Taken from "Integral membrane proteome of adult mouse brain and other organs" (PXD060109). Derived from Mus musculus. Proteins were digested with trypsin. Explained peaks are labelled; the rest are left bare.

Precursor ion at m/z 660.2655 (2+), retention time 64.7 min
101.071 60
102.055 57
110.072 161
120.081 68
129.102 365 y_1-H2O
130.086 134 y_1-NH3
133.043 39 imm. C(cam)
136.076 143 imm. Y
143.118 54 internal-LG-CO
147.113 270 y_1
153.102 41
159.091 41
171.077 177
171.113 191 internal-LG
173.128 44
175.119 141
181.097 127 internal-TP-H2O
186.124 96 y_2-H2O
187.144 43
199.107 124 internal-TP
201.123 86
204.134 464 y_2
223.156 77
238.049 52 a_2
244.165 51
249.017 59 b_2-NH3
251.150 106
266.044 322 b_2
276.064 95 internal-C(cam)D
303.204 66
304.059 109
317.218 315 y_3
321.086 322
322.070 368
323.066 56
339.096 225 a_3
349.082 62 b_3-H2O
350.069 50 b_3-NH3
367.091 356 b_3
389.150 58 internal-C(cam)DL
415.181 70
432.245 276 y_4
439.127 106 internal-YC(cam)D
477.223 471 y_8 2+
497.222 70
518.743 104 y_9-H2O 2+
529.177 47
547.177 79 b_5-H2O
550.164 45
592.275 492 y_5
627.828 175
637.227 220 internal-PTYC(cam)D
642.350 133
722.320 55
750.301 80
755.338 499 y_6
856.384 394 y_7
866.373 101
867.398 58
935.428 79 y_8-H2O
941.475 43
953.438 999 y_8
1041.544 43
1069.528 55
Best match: C(triox)NTPTYC(cam)DLGK
Certainty: probable, 85%
Lower-ranked matches: something unlisted, unlikely, 15%
Formula: C52H82N14O22S2
Theoretical neutral mass: 1318.5170 Da
Explained intensity: 71%
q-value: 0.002
Source protein: Non-selective voltage-gated ion channel VDAC3 (Vdac3, Q60931)
Protein positions: 2-12
Taxon: Mus musculus
Observed mass: 1318.516 Da